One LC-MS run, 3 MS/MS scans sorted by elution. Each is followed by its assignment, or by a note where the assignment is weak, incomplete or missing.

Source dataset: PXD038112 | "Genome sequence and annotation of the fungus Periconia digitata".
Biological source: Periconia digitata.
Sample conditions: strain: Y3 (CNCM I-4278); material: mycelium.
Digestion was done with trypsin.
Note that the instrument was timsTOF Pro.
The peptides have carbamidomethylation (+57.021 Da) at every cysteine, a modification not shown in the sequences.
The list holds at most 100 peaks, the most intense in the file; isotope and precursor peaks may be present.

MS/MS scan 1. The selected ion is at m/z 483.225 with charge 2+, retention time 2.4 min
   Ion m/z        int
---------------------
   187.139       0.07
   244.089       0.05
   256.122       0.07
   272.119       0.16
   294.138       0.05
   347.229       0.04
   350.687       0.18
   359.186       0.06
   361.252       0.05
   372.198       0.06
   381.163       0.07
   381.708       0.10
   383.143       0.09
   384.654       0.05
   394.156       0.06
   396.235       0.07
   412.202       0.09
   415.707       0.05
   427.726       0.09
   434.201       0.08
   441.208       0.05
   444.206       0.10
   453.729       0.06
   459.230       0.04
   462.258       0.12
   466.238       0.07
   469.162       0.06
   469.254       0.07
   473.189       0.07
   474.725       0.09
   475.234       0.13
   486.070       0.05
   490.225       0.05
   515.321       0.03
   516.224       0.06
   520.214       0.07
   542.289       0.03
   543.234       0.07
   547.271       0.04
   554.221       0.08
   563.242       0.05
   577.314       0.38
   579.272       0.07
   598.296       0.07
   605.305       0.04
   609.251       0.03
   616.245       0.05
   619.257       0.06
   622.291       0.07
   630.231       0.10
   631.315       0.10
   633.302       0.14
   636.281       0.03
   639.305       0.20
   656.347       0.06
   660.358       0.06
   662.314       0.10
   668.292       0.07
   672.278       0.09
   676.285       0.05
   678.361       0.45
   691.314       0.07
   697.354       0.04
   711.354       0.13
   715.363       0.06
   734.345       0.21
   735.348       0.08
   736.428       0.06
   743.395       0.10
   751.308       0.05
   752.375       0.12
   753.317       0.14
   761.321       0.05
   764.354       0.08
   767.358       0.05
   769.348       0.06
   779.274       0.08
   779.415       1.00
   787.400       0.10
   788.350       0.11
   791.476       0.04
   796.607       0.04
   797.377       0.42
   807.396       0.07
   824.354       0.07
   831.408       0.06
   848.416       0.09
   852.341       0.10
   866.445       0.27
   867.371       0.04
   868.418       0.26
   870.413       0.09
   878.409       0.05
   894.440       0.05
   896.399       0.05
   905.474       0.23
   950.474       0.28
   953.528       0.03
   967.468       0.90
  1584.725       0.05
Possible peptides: no peptide assigned

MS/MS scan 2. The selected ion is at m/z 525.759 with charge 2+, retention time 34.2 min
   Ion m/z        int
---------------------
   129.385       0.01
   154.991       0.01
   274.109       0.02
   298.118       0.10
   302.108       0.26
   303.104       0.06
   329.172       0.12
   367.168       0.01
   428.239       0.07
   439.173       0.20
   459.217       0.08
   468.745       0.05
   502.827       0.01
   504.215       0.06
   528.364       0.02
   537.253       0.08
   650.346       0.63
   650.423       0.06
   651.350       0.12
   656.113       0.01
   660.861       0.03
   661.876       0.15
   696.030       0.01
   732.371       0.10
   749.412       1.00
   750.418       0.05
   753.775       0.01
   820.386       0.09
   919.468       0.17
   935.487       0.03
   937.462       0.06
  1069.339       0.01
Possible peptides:
1) DWVLNEFK - very low
Assigned peaks:
| m/z | ion |
|---|---|
| 650.346 | y5 |
| 749.412 | y6 |
| 935.487 | y7 |
| 302.108 | b2 |
| 651.350 | y5 isotope |
| 750.418 | y6 isotope |

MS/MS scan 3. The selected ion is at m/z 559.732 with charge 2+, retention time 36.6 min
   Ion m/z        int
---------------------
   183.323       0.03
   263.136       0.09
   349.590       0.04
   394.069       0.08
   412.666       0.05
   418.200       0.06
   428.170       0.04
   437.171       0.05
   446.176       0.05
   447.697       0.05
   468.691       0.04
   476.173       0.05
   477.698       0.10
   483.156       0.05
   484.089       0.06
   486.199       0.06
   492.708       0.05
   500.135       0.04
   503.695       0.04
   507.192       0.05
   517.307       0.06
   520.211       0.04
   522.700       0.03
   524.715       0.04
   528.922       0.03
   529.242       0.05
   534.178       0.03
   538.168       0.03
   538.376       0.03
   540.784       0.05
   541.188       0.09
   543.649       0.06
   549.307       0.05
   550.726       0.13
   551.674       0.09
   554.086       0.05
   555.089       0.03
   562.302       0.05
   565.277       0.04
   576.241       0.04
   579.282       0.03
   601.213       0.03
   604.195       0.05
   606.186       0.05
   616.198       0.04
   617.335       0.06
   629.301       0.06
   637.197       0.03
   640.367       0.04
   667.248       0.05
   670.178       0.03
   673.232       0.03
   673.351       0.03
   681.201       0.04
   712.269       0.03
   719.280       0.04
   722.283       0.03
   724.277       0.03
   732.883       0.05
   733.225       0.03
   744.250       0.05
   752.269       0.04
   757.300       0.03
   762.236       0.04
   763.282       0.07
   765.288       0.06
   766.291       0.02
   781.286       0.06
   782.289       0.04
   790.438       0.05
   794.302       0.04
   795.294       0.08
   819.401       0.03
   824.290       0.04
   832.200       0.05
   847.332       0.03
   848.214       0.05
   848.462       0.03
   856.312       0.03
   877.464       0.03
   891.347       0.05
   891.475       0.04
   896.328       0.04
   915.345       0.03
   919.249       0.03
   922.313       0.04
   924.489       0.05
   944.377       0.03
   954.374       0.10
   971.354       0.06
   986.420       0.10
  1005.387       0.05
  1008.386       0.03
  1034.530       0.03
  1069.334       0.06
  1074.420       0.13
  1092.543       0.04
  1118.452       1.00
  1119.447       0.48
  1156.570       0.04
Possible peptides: unidentified